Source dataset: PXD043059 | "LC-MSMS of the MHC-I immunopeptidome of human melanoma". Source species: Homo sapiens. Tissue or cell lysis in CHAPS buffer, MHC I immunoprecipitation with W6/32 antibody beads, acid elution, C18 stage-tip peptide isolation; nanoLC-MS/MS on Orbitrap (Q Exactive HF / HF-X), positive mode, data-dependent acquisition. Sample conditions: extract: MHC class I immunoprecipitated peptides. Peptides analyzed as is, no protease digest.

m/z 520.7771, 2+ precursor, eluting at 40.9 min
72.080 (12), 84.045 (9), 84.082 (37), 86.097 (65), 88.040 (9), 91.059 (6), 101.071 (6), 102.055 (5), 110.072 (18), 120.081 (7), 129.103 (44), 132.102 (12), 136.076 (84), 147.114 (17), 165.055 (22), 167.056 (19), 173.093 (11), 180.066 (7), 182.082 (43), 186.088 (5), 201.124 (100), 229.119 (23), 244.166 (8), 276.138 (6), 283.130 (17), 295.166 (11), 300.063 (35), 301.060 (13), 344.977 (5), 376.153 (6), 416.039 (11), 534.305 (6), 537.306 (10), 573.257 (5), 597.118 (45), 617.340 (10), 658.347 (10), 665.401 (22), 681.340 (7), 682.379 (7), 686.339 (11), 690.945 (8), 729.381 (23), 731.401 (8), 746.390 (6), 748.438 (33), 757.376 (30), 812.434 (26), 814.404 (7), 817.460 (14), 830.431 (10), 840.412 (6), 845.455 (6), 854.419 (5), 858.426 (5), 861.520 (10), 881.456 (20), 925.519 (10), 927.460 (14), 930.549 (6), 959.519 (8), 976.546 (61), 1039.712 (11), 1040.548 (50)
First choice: LDFQKNIY [leaning, 75%]; or DLM(+15.99)KKNYL [doubtful, 10%]
Precursor neutral mass: 1039.540 Da
Assignments, assuming the first:
201.124,a2+
136.076,immonium Y
86.097,immonium L/I
1040.548,parent+
182.082,y1+
84.082,immonium K-NH3
812.434,y6+
229.119,b2+
927.460,y7+
295.166,y2+
537.306,y4+
88.040,immonium D
84.045,immonium Q-NH3
120.081,immonium F
746.390,b6+
101.071,immonium Q